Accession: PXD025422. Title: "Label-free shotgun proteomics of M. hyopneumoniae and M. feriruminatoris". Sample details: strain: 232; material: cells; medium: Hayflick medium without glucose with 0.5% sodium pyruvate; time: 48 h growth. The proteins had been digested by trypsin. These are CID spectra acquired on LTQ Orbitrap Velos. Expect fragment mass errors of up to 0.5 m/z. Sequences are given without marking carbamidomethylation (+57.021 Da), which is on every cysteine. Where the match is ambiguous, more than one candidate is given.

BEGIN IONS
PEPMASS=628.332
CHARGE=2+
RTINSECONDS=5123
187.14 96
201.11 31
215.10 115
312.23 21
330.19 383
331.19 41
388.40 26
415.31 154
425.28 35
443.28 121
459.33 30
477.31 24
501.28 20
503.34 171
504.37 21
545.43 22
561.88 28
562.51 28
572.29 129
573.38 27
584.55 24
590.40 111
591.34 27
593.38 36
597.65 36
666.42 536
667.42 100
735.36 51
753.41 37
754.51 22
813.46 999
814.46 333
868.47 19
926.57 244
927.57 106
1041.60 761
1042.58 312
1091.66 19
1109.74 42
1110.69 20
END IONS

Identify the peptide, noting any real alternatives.
TLDIFYDQLK
Chance of being right: 0.99

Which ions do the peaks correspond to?
y3 388.40 | y4 503.34 | y5 666.42 | y6 813.46 | y7 926.57 | y8 1041.60 | b2 215.10 | b3 330.19 | b4 443.28 | b5 590.40 | b6 753.41 | b7 868.47 | b9 1109.74 | b3-H2O 312.23 | b4-H2O 425.28 | b5-H2O 572.29 | b6-H2O 735.36 | b9-H2O 1091.66 | a2 187.14 | a4 415.31 | y4 M+1 504.37 | b5 M+1 591.34 | y5 M+1 667.42 | b6 M+1 754.51 | y6 M+1 814.46 | y7 M+1 927.57 | y8 M+1 1042.58 | b9 M+1 1110.69

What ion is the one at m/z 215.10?
m/z 215.10 is b2: the first 2 residues (TL), charge 1+.